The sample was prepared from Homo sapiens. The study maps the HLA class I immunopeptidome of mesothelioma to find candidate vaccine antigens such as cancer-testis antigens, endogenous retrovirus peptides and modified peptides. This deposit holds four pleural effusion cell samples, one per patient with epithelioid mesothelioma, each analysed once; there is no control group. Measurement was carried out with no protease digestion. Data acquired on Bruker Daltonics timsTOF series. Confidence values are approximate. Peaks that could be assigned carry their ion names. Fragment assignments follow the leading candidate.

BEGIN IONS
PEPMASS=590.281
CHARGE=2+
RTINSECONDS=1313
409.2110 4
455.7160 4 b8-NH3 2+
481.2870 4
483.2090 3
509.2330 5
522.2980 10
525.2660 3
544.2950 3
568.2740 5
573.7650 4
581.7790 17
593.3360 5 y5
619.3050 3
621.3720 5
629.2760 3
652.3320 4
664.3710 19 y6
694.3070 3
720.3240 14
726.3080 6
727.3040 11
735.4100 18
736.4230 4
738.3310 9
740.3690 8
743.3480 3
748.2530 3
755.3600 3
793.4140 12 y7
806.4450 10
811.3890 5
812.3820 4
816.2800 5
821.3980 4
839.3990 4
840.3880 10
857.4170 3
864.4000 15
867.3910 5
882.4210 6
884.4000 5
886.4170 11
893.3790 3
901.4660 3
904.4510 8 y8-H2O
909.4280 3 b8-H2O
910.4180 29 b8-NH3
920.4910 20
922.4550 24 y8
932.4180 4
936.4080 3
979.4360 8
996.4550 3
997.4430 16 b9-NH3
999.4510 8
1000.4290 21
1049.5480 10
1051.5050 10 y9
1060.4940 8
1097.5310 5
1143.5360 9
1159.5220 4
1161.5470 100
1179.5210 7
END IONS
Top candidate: QEEEARLASF - almost certain, 99%
Chemical formula: C50H78N14O19; Calculated monoisotopic mass: 1178.5568 Da; Backbone bonds with an ion: 5 of 9; Precursor neutral mass: 1178.547 Da; Order not shown by the fragments: R6-F10